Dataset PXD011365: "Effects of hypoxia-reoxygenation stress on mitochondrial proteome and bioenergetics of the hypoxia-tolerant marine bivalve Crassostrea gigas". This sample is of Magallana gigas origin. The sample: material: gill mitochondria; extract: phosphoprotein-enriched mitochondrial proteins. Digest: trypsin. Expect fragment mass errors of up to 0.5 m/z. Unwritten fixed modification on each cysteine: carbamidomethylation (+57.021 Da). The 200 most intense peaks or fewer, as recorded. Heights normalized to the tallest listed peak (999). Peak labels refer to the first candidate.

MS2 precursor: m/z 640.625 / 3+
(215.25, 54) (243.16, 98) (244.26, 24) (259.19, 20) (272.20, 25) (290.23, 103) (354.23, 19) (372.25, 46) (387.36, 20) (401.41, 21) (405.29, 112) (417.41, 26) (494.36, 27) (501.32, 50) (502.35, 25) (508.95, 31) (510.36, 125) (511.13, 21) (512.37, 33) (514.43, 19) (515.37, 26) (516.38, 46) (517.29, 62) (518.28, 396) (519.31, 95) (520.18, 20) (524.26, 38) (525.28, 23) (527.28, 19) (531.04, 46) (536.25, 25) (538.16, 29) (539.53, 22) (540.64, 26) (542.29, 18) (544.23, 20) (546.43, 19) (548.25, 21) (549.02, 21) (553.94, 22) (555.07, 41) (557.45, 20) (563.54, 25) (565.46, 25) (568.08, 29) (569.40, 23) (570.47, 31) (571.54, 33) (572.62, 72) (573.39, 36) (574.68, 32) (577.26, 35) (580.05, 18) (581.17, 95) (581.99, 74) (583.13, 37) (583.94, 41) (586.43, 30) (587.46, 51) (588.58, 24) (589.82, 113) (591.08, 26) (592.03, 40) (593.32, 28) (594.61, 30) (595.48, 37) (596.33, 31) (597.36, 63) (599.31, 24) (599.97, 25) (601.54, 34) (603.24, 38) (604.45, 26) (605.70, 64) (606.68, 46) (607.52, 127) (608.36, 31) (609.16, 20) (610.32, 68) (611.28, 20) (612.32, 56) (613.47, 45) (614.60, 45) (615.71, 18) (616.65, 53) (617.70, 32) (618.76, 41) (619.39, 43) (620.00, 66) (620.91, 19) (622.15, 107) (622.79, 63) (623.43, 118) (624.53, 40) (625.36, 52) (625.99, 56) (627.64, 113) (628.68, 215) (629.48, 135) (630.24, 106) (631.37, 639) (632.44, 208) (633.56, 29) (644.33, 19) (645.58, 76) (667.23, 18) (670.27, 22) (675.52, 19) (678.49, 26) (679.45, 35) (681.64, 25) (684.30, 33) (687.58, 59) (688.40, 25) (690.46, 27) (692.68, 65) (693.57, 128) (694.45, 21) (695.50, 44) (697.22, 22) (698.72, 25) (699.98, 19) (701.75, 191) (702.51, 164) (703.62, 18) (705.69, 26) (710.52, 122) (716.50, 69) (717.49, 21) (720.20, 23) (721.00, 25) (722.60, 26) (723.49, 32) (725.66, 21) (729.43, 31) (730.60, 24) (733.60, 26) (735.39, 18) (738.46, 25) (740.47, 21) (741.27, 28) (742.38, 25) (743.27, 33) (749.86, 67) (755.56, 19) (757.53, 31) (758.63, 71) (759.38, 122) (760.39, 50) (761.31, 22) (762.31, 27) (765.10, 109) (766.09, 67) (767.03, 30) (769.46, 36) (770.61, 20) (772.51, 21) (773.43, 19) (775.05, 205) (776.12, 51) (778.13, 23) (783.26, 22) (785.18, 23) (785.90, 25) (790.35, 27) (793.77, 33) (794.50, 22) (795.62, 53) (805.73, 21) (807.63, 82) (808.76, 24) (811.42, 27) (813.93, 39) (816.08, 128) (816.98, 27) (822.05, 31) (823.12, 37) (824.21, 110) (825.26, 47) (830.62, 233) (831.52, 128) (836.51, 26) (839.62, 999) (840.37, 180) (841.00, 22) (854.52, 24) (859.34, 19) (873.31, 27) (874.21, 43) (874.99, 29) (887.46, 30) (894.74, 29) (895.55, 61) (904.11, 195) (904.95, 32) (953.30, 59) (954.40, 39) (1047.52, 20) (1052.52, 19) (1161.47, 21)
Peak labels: 290.23 [y2 +DR] | 405.29 [y3 +D] | 518.28 [y4 +I] | 631.37 [y5 +L] | 710.52 [y11^2+] | 775.05 [y12^2+ +E] | 839.62 [y13^2+ +E] | 904.11 [y14^2+ +E] | 243.16 [b2 +IE] | 372.25 [b3 +E] | 887.46 [b7] | 1047.52 [b8 +C] | 1161.47 [b9 +N] | 816.08 [b13^2+] | 830.62 [y13-H2O^2+] | 581.17 [b9^2+ or y9^2+] | 759.38 [y6 or b6] | 519.31 [y4 iso1] | 632.44 [y5 iso1]
Sequences that fit:
  IEEEEEKCNQLIDDR - high
Chemical formula: C77H126N22O33S | Backbone bonds with an ion: 11 of 14 | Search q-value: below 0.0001 | Measured neutral mass: 1918.853 Da